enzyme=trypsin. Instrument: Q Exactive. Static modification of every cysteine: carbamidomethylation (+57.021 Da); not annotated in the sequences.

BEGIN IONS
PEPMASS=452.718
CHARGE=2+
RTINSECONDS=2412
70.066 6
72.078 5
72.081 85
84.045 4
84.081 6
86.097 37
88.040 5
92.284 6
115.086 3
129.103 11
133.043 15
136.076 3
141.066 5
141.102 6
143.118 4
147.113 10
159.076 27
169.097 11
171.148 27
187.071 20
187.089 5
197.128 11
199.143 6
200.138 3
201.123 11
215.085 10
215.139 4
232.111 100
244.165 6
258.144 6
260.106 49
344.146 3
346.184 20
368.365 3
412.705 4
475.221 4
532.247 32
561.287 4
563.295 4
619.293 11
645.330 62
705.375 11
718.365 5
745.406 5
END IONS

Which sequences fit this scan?
1. CVLGEGGGR	probable, 95%

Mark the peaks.
72.08 -> Imm-V, 84.05 -> Imm-E-H2O, 86.10 -> Imm-L/I, 133.04 -> a1, 159.08 -> int GE-CO, 187.07 -> int GE, 232.11 -> a2, 260.11 -> b2, 346.18 -> y4, 475.22 -> y5, 532.25 -> y6, 645.33 -> y7